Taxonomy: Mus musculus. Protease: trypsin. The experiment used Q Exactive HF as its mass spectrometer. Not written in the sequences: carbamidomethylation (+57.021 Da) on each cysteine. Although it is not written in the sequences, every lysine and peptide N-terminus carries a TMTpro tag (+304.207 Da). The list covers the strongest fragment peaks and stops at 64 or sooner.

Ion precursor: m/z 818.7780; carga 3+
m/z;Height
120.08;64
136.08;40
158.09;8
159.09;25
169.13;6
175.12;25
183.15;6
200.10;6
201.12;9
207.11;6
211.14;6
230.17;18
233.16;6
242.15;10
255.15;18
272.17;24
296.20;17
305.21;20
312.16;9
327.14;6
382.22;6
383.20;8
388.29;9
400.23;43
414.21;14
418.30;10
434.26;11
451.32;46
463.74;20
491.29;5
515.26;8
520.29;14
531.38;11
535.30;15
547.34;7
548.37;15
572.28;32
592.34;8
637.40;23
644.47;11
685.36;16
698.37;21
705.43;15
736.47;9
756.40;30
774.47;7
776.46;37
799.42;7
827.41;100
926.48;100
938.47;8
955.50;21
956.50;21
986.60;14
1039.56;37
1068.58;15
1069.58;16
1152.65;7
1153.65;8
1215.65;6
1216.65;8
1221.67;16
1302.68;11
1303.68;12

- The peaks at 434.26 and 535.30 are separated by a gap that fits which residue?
  That is a gap of 101.04, so it matches threonine (T) (residue mass 101.05).

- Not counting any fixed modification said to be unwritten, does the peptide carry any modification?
  No reportable modification.

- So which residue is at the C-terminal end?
  Arginine [R].

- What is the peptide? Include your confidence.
  ETYEVLLSFIQAALGDQPR
Match confidence: 99%

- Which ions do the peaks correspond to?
  - imm F, 120.08
- imm Y, 136.08
- y1-NH3+, 158.09
- y1+, 175.12
- int. QA, 200.10
- int. LS, 201.12
- int. IQ, 242.15
- y2-NH3+, 255.15
- y2+, 272.17
- cleaved tag, 305.21
- y3-H2O+, 382.22
- y3-NH3+, 383.20
- y3+, 400.23
- b1+, 434.26
- y4+, 515.26
- b2+, 535.30
- y5+, 572.28
- y6+, 685.36
- b3+, 698.37
- y7+, 756.40
- a4+, 799.42
- b4+, 827.41
- b5+, 926.48
- y9-NH3+, 938.47
- y9+, 955.50
- y9+ 13C, 956.50
- b6+, 1039.56
- y10+, 1068.58
- y10+ 13C, 1069.58
- b7+, 1152.65
- b7+ 13C, 1153.65
- y11+, 1215.65
- y11+ 13C, 1216.65
- b8-H2O+, 1221.67
- y12+, 1302.68
- y12+ 13C, 1303.68

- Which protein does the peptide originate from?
  U5 small nuclear ribonucleoprotein 200 kDa helicase (Snrnp200, Q6P4T2), residues 111 to 129.

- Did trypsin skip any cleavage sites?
  None present.

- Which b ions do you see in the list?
  b1, b2, b3, b4, b5, b6 and b7.

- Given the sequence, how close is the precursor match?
  Expected m/z 818.7782; deviation -0.2 ppm.